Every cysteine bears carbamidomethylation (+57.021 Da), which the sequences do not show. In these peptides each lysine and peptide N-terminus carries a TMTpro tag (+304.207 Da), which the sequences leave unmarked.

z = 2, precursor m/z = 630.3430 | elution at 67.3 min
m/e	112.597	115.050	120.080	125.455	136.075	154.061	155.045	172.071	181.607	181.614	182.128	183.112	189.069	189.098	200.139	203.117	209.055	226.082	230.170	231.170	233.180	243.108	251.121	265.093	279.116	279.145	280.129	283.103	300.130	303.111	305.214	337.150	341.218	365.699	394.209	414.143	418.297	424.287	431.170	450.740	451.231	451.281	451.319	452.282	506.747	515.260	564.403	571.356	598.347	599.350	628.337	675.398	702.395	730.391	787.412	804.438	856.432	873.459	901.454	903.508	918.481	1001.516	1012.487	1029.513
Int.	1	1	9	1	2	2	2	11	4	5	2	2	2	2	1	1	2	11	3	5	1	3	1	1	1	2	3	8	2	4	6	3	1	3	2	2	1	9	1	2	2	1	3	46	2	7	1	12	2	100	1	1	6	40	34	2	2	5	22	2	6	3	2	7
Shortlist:
1. FFMGNQVL (confidence 99%)
Modified residues: only the fixed ones
Elemental formula: C53[13C]7H91N11[15N]2O14S
Matched intensity: 77%
Cleavages seen: 6 of 7
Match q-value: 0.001
Taxon: Homo sapiens
Neutral mass: 1258.671 Da
Cleavage: one end was not made by the enzyme
Interpreted peaks: immonium F (120.080); int(GN) (172.071); int(MG) (189.069); y2 (231.170); int(NQ) (243.108); int(FM-CO) (251.121); int(FM) (279.116); int(GNQ) (300.130); int(MGN) (303.111); tag ion (305.214); y3-H2O (341.218); a1 (424.287); int(MGNQ) (431.170); b1 (452.282); a2 (571.356); b2 (599.350); a3 (702.395); b3 (730.391); b4 (787.412); a5 (873.459); b5 (901.454); a6 (1001.516); b6-NH3 (1012.487); b6 (1029.513)

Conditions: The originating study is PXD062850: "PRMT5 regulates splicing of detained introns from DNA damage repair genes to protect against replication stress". Species of origin: Homo sapiens. Recorded for this sample: material: Merkel cell carcinoma cells. Enzyme: trypsin. Fragment spectra were generated by HCD and measured on Orbitrap Eclipse.